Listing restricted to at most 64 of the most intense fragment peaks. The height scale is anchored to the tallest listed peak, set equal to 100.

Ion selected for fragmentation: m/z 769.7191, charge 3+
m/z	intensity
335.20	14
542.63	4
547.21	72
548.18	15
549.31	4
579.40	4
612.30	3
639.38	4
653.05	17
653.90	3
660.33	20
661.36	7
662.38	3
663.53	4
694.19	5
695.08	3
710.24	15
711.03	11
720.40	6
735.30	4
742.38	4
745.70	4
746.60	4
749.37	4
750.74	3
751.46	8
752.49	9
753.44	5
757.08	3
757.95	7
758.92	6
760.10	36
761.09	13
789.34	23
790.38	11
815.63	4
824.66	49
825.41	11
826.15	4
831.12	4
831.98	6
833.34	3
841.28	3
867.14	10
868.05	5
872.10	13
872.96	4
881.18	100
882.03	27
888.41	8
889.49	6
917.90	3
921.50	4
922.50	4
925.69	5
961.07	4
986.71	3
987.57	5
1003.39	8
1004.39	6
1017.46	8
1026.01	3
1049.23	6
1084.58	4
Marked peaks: y2 = 335.20; y4 = 547.21; y5 = 660.33; y6 = 789.34; y7 = 888.41; y8 = 1003.39; y10^2+ = 612.30; b5 = 579.40; b7 = 751.46; b10 = 1084.58; b12^2+ = 653.05; b13^2+ = 710.24; b14^2+ = 760.10; b15^2+ = 824.66; b16^2+ = 881.18; y18-18^2+ = 1017.46; b16-18^2+ = 872.10; y4 13C = 548.18; y5 13C = 661.36; y6 13C = 790.38; y8 13C = 1004.39
Proposed peptide: VRLPLN(deam)GGLYGYDVEIPDC(cam)R [fairly confident]
Elemental formula: C102H159N27O32S; Calculated mass: 2306.1365 Da; Bond coverage: 9 of 19; Observed mass: 2306.135 Da

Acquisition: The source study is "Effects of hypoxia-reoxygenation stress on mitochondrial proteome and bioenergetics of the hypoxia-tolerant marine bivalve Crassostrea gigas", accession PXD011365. organism=Magallana gigas. Experimental condition: material: gill mitochondria; extract: phosphoprotein-enriched mitochondrial proteins. Proteolysis was carried out with trypsin. MS2 resolution: low (0.5 m/z tolerance).